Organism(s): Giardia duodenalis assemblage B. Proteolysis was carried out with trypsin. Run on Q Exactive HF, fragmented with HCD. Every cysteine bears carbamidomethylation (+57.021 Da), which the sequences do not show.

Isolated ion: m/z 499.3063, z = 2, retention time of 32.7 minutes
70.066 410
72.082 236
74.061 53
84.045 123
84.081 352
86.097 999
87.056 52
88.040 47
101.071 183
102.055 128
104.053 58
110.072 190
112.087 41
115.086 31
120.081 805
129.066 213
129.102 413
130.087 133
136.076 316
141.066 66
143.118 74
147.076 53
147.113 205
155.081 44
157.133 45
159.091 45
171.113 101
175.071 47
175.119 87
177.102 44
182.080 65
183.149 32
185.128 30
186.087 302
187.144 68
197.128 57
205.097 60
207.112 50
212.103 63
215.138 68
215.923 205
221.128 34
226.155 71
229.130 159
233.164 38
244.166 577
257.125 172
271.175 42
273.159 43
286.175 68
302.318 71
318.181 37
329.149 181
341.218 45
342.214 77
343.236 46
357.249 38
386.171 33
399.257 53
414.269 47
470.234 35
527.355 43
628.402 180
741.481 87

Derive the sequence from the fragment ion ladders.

The precursor ion (m/z 499.3063, charge 2+) has a neutral mass of 996.598 Da.

y ions read from the C-terminal end; the starting point is water plus a proton (19.018):
y1 147.113: +128.095 = K
y2 244.166: +97.053 = P
y3 343.236: +99.070 = V
y4 414.269: +71.033 = A
y5 527.355: +113.086 = L/I
y6 628.402: +101.047 = T
y7 741.481: +113.079 = L/I
The whole peptide (MH+) lies 256.12 above the last y ion, matching possibly Q + Q

b series, read from the N-terminus, starting from a proton (1.007):
b(n) 129.066: +128.059 = a gap that could be Q, or A + G
b(n) 186.087: +57.021 = G
b(n) 257.125: +71.038 = A

These singly charged ions give only part of the sequence: {128.059}GALTLAVPK. I and L are not distinguished.

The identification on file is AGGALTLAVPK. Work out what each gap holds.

128.059 = AG (calculated 128.059)
Total: 996.597 Da calculated, 996.598 Da from the precursor.

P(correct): 0.99
Marked peaks: 147.113 y(1), 244.166 y(2), 343.236 y(3), 414.269 y(4), 527.355 y(5), 628.402 y(6), 741.481 y(7), 129.066 b(2), 186.087 b(3), 257.125 b(4), 129.102 y(1)-H2O, 130.087 y(1)-NH3, 226.155 y(2)-H2O, 101.071 a(2), 229.130 a(4), 143.118 internal AV-CO, 157.133 internal AL-CO, 171.113 internal AV, 185.128 internal AL, 187.144 internal LT-CO, 197.128 internal VP, 215.138 internal LT, 286.175 internal ALT, 399.257 internal ALTL, 70.066 imm. P, 72.082 imm. V, 74.061 imm. T, 84.081 imm. K-NH3, 86.097 imm. L/I